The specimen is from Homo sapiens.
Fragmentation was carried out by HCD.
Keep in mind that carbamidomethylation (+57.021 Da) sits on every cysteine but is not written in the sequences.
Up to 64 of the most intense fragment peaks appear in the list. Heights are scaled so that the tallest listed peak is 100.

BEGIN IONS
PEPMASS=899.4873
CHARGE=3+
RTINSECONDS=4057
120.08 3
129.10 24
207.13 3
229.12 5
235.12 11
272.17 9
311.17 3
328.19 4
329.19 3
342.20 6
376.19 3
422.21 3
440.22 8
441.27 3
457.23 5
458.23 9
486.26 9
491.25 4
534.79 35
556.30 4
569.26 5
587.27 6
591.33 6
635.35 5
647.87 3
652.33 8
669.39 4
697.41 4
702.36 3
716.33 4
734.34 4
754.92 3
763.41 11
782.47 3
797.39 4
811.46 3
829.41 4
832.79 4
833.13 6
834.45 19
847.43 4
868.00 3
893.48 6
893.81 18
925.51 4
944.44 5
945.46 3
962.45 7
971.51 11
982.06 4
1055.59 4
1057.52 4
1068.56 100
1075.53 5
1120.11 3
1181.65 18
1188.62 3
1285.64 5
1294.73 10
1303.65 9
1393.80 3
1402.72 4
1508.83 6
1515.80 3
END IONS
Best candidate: EAKEEFLDLLDVLLPHAQTYVPR
Est. probability: 0.99
Modified residues: none | Calculated monoisotopic mass: 2695.4221 Da | Matched intensity: 90% | Protein: U6 snRNA phosphodiesterase 1 (USB1, Q9BQ65) | Location: 90-112 | Protein's organism: Homo sapiens | Precursor neutral mass: 2695.440 Da | Order not fixed by the main ion series: E1-A2, T19-V21, P22-R23
Ion assignments:
272.17  y2
635.35  y5
763.41  y6
834.45  y7
971.51  y8
486.26  y8++
1068.56  y9
534.79  y9++
1181.65  y10
591.33  y10++
1294.73  y11
647.87  y11++
1393.80  y12
697.41  y12++
1508.83  y13
754.92  y13++
811.46  y14++
868.00  y15++
925.51  y16++
982.06  y17++
1055.59  y18++
1120.11  y19++
832.79  y21+++
329.19  b3
458.23  b4
587.27  b5
734.34  b6
847.43  b7
962.45  b8
1075.53  b9
1188.62  b10
1303.65  b11
652.33  b11++
1402.72  b12
1515.80  b13
311.17  b3-H2O
440.22  b4-H2O
569.26  b5-H2O
716.33  b6-H2O
829.41  b7-H2O
944.44  b8-H2O
1057.52  b9-H2O
1285.64  b11-H2O
893.48  precursor-H2O+++
893.81  precursor-NH3+++
207.13  PH-CO internal
229.12  LD internal
235.12  PH internal
328.19  LDV internal
342.20  LDL internal
376.19  FLD internal
441.27  LLDV internal
457.23  DLLD internal
120.08  F immonium
833.13  y21+++ M+1